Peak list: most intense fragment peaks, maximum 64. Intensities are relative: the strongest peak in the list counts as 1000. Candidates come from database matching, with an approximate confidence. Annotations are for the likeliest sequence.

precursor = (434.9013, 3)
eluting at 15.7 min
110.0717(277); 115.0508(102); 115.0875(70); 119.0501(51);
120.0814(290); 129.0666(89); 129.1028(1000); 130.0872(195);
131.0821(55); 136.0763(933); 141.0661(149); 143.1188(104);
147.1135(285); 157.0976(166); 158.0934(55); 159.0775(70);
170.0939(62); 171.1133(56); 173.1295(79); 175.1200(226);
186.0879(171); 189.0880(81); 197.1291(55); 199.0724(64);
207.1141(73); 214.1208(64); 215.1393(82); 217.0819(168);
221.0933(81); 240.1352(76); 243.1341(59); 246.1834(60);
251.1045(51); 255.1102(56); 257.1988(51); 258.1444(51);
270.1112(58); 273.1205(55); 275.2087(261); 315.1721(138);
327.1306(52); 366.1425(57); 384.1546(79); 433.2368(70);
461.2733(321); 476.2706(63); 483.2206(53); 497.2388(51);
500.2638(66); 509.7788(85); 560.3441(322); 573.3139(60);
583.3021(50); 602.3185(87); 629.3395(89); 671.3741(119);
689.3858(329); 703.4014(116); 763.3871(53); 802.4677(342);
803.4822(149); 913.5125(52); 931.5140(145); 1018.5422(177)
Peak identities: 147.1135 y1 +K, 275.2087 y2 +K, 461.2733 y4 +GE, 560.3441 y5 +V, 689.3858 y6 +E, 802.4677 y7 +L, 931.5140 y8 +E, 1018.5422 y9 +S, 509.7788 y9(2+), 602.3185 y12(2+) +GGA, 157.0976 b2 +VG, 214.1208 b3 +G, 130.0872 y1-17, 257.1988 y2-18, 671.3741 y6-18, 913.5125 y8-18, 483.2206 b6-18, 129.1028 a2, 115.0508 internal-GG, 129.0666 internal-GA, 131.0821 internal-AS-28, 141.0661 internal-AS-18, 159.0775 internal-AS, 186.0879 internal-GGA, 189.0880 internal-SE-28, 199.0724 internal-SE-18, 215.1393 internal-EL-28, 217.0819 internal-SE, 240.1352 internal-EK-18, 243.1341 internal-EL, 258.1444 internal-EK, 273.1205 internal-GGAS
Candidates, best first:
- VGGASELEVGEKK (50%)
- VGGASEIEVGEKK (50%)
Observed mass: 1301.682 Da

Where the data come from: Digest: trypsin. Fragmented using HCD.